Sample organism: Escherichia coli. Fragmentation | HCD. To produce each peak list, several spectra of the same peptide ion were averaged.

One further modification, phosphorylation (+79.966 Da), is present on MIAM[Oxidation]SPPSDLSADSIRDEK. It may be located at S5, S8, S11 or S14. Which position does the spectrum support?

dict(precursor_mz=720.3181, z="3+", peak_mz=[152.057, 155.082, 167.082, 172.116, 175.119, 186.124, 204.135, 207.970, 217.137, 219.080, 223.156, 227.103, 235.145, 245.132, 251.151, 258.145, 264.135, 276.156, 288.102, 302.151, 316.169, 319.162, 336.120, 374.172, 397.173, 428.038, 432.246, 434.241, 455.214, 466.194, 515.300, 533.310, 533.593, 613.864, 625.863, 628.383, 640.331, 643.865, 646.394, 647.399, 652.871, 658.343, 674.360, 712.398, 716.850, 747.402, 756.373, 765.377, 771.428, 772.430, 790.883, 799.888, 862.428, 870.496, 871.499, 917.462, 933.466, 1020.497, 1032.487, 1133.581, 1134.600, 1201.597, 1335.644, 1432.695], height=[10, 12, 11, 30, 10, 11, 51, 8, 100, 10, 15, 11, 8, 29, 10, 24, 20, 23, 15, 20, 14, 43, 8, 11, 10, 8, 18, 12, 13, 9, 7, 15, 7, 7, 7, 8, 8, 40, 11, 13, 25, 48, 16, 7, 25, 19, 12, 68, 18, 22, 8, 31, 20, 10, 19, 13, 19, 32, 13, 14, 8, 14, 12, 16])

The modification lies on S5, hence MIAM[Oxidation]S[Phospho]PPSDLSADSIRDEK. Putting the modification on S5 matches y13^2 at 716.850, y14^2 at 765.377 and y13 at 1432.695; putting it on S8 does not. A modification at S5 accounts for y13^2 at 716.850, y14^2 at 765.377 and y9 at 1020.497, whereas one at S11 does not. Supporting ion data: y13^2 at 716.850, y14^2 at 765.377 and y9 at 1020.497. Fit: S5, not S14.

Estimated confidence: 0.99
Fragment ions: 276.156 -> y2, 747.402 -> y6, 862.428 -> y7, 933.466 -> y8, 1020.497 -> y9, 1133.581 -> y10, 1335.644 -> y12, 1432.695 -> y13, 716.850 -> y13^2, 765.377 -> y14^2, 245.132 -> b2, 316.169 -> b3, 258.145 -> y2-H2O, 756.373 -> y14-H2O^2, 799.888 -> y15-H3PO4^2, 217.137 -> a2, 397.173 -> internal-PPSD, 1134.600 -> y10+i